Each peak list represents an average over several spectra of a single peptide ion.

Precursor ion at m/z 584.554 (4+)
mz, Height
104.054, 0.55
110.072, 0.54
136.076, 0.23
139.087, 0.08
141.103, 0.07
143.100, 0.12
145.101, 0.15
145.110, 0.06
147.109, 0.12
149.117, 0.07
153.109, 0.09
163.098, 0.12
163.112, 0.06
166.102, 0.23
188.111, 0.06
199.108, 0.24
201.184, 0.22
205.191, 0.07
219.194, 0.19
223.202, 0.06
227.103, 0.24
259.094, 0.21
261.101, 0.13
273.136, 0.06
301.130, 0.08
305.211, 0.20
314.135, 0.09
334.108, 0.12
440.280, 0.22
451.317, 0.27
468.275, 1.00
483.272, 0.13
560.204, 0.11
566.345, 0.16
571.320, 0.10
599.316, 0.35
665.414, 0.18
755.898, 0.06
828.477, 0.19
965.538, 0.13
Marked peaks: 451.317: y1, 566.345: y2, 665.414: y3, 828.477: y4, 965.538: y5, 483.272: y5++, 755.898: y10++, 468.275: b1, 599.316: b2, 440.280: a1, 571.320: a2, 199.108: PE-CO internal, 227.103: PE internal, 273.136: HY-CO internal, 301.130: HY internal, 314.135: PES internal, 334.108: SMD internal, 560.204: PESMD internal, 104.054: immonium M, 110.072: immonium H, 136.076: immonium Y, 305.211: whole tag
Best match: (+304.21)-YMPESMDIVHYVDK(+304.21)
Confidence: 0.99
Elemental formula: C91[13C]14H163N23[15N]2O30S2
Theoretical neutral mass: 2334.1849 Da
Explained intensity: 71%
Protein match: Glutaredoxin 2 (grxB, P0AC59)
Taxon: Escherichia coli

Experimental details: Organism(s): Escherichia coli. Fragmentation was done with HCD.